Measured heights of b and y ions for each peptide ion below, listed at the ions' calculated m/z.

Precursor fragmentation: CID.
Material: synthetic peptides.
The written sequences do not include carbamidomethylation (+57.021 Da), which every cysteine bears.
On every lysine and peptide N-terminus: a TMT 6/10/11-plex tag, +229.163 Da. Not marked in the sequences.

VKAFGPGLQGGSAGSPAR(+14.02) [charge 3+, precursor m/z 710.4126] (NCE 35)
286.6612 | 1 (y6 2+)
329.2386 | 5 (b1)
330.1772 | 3 (y7 2+)
343.7519 | 6 (b2 2+)
357.2245 | 3 (y3)
358.6879 | 1 (y8 2+)
379.2704 | 5 (b3 2+)
444.2565 | 8 (y4)
451.2279 | 1 (y10 2+)
452.8047 | 14 (b4 2+)
481.3154 | 17 (b5 2+)
501.2780 | 11 (y5)
529.8418 | 5 (b6 2+)
536.2807 | 3 (y12 2+)
558.3525 | 31 (b7 2+)
572.3151 | 9 (y6)
584.8071 | 12 (y13 2+)
613.3178 | 5 (y14 2+)
614.8945 | 25 (b8 2+)
659.3471 | 18 (y7)
678.9238 | 100 (b9 2+)
686.4965 | 17 (b2)
716.3686 | 6 (y8)
722.3706 | 3 (y16 2+)
735.9453 | 10 (b11 2+)
757.5336 | 3 (b3)
773.3900 | 41 (y9)
779.4613 | 17 (b12 2+)
814.9799 | 12 (b13 2+)
843.4906 | 7 (b14 2+)
887.0066 | 7 (b15 2+)
900.9995 | 3 (y17 2+)
901.4486 | 31 (y10)
904.6021 | 10 (b4)
935.5330 | 1 (b16 2+)
961.6235 | 13 (b5)
971.0516 | 11 (b17 2+)
1014.5327 | 5 (y11)
1071.5542 | 5 (y12)
1115.6978 | 2 (b7)
1168.6069 | 4 (y13)
1225.6284 | 6 (y14)
1228.7819 | 4 (b8)
1372.6968 | 2 (y15)

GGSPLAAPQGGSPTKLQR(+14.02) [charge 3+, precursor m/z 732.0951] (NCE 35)
287.1917 | 1 (b1)
317.1932 | 1 (y2)
344.2131 | 3 (b2)
430.2773 | 2 (y3)
431.2452 | 15 (b3)
493.3214 | 7 (y6 2+)
528.2979 | 1 (b4)
536.8375 | 3 (y7 2+)
565.3481 | 5 (y8 2+)
593.8589 | 11 (y9 2+)
641.3820 | 21 (b5)
657.8882 | 2 (y10 2+)
706.4146 | 100 (y11 2+)
712.4191 | 41 (b6)
741.9331 | 9 (y12 2+)
777.4517 | 7 (y13 2+)
783.4562 | 70 (b7)
787.5352 | 1 (y4)
833.9937 | 1 (y14 2+)
882.5201 | 23 (y15 2+)
888.5828 | 1 (y5)
926.0361 | 2 (y16 2+)
939.5461 | 6 (b16 2+)
954.5469 | 4 (y17 2+)
985.6356 | 14 (y6)
1003.5754 | 21 (b17 2+)
1008.5676 | 4 (b9)
1065.5890 | 1 (b10)
1072.6676 | 3 (y7)
1122.6105 | 1 (b11)
1129.6891 | 4 (y8)
1186.7106 | 9 (y9)
1209.6425 | 3 (b12)
1314.7692 | 2 (y10)
1411.8219 | 11 (y11)
1482.8590 | 1 (y12)

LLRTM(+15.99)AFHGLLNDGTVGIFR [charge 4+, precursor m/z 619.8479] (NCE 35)
296.1843 | 2 (y5 2+)
322.1874 | 8 (y2)
343.2543 | 3 (b1)
405.9005 | 21 (b8 3+)
424.9077 | 78 (b9 3+)
430.7649 | 1 (b5 2+)
432.7323 | 2 (y8 2+)
435.2714 | 8 (y3)
456.3383 | 2 (b2)
462.6024 | 100 (b10 3+)
466.2834 | 3 (b6 2+)
489.7538 | 5 (y9 2+)
492.2929 | 63 (y4)
500.2970 | 55 (b11 3+)
538.3113 | 69 (b12 3+)
539.8177 | 10 (b7 2+)
546.2958 | 10 (y10 2+)
576.6537 | 70 (b13 3+)
588.6348 | 2 (y16 3+)
591.3613 | 47 (y5)
595.6608 | 56 (b14 3+)
602.8379 | 10 (y11 2+)
608.3471 | 26 (b8 2+)
612.4395 | 5 (b3)
629.3434 | 26 (b15 3+)
631.3486 | 2 (y12 2+)
636.8578 | 57 (b9 2+)
662.3661 | 16 (b16 3+)
674.3510 | 3 (y18 3+)
681.3734 | 15 (b17 3+)
692.4090 | 19 (y6)
693.3999 | 90 (b10 2+)
699.8781 | 1 (y13 2+)
712.0457 | 2 (y19 3+)
713.4871 | 6 (b4)
719.0680 | 12 (b18 3+)
749.4304 | 65 (y7)
768.0908 | 6 (b19 3+)
773.4122 | 2 (y14 2+)
806.9634 | 9 (b12 2+)
808.9308 | 2 (y15 2+)
864.4574 | 30 (y8)
892.9876 | 5 (b14 2+)
943.5114 | 3 (b15 2+)
978.5003 | 35 (y9)
1078.6281 | 1 (b7)
1091.5844 | 6 (y10)

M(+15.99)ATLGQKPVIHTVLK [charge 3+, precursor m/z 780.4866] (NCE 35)
376.2757 | 50 (y1)
489.3598 | 25 (y2)
588.4282 | 25 (y3)
602.8599 | 50 (b7 2+)
689.4759 | 50 (y4)
700.9204 | 25 (b9 2+)
747.0026 | 25 (y9 2+)
757.4625 | 100 (b10 2+)
825.9919 | 25 (b11 2+)
826.5348 | 75 (y5)
982.5920 | 75 (b14 2+)
1135.7400 | 25 (y8)

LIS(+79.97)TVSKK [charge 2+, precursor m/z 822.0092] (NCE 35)
343.2543 | 31 (b1)
376.2757 | 68 (y1)
456.3383 | 52 (b2)
460.3207 | 2 (y4 2+)
510.8445 | 6 (y5 2+)
594.3437 | 11 (y6 2+)
623.3367 | 5 (b3)
634.3750 | 38 (b7 2+)
650.8857 | 10 (y7 2+)
724.3844 | 100 (b4)
733.5336 | 33 (y2)
910.4848 | 5 (b6)
919.6341 | 32 (y4)
1020.6818 | 56 (y5)
1187.6801 | 17 (y6)
1267.7427 | 22 (b7)
1300.7642 | 4 (y7)

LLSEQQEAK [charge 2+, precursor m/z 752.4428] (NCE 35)
343.2543 | 70 (b1)
376.2757 | 50 (y1)
447.3128 | 81 (y2)
456.3383 | 62 (b2)
543.3704 | 34 (b3)
576.3555 | 37 (y3)
581.3193 | 1 (y8 2+)
672.4130 | 66 (b4)
704.4140 | 40 (y4)
800.4716 | 38 (b5)
832.4726 | 52 (y5)
928.5301 | 32 (b6)
961.5152 | 33 (y6)
1048.5472 | 100 (y7)
1057.5728 | 82 (b7)
1128.6099 | 38 (b8)
1161.6312 | 86 (y8)

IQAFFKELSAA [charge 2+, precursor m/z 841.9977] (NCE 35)
343.2543 | 16 (b1)
471.3128 | 17 (b2)
542.3500 | 13 (b3)
571.3264 | 1 (y8 2+)
597.3760 | 23 (b6 2+)
606.8449 | 2 (y9 2+)
661.8973 | 65 (b7 2+)
670.8742 | 4 (y10 2+)
689.4184 | 14 (b4)
718.4393 | 74 (b8 2+)
761.9553 | 100 (b9 2+)
797.4739 | 73 (b10 2+)
847.5087 | 3 (y6)
994.5771 | 11 (y7)
1141.6455 | 13 (y8)
1193.7446 | 2 (b6)
1212.6826 | 15 (y9)
1322.7872 | 4 (b7)
1340.7412 | 21 (y10)
1435.8713 | 2 (b8)

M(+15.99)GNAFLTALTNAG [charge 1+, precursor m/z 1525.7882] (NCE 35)
548.2700 | 4 (b3)
619.3071 | 10 (b4)
766.3755 | 38 (b5)
879.4596 | 48 (b6)
907.4883 | 1 (y9)
980.5073 | 55 (b7)
1051.5444 | 63 (b8)
1149.5898 | 3 (y12)
1164.6284 | 100 (b9)
1265.6761 | 58 (b10)
1379.7190 | 86 (b11)
1450.7562 | 98 (b12)

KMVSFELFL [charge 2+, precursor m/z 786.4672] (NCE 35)
279.1703 | 2 (y2)
452.7881 | 4 (b4 2+)
526.3224 | 6 (b5 2+)
587.4281 | 2 (b1)
590.8436 | 97 (b6 2+)
647.3857 | 100 (b7 2+)
718.4686 | 2 (b2)
720.9199 | 94 (b8 2+)
817.5370 | 3 (b3)
904.5690 | 2 (b4)
1051.6375 | 2 (b5)
1180.6801 | 6 (b6)
1293.7642 | 5 (b7)

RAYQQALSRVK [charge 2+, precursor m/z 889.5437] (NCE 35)
376.2757 | 49 (y1)
386.2713 | 30 (b1)
457.3084 | 11 (b2)
474.2667 | 8 (b6 2+)
475.3441 | 35 (y2)
530.8087 | 5 (b7 2+)
574.3247 | 5 (b8 2+)
579.8615 | 5 (y8 2+)
620.3718 | 8 (b3)
631.4453 | 46 (y3)
652.3752 | 89 (b9 2+)
661.3931 | 32 (y9 2+)
696.9117 | 11 (y10 2+)
701.9095 | 49 (b10 2+)
718.4773 | 24 (y4)
748.4304 | 19 (b4)
831.5613 | 30 (y5)
876.4889 | 11 (b5)
902.5984 | 27 (y6)
947.5260 | 11 (b6)
1030.6571 | 22 (y7)
1060.6101 | 19 (b7)
1147.6421 | 11 (b8)
1158.7156 | 22 (y8)
1303.7433 | 11 (b9)
1321.7789 | 32 (y9)
1392.8160 | 100 (y10)
1402.8116 | 14 (b10)

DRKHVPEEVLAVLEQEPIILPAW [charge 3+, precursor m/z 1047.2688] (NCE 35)
345.1971 | 1 (b1)
373.1870 | 6 (y3)
486.2711 | 3 (y4)
547.8454 | 1 (b5 2+)
725.4144 | 1 (b8 2+)
774.9485 | 1 (b9 2+)
809.4920 | 2 (y7)
831.4906 | 3 (b10 2+)
867.0092 | 6 (b11 2+)
916.5433 | 13 (b12 2+)
973.0854 | 4 (b13 2+)
1037.6067 | 2 (b14 2+)
1094.6835 | 2 (b5)
1101.6360 | 7 (b15 2+)
1166.1572 | 36 (b16 2+)
1214.6836 | 1 (b17 2+)
1271.2257 | 20 (b18 2+)
1320.2542 | 1 (y21 2+)
1327.7677 | 35 (b19 2+)
1384.3097 | 100 (b20 2+)
1398.3047 | 2 (y22 2+)
1468.3547 | 2 (b22 2+)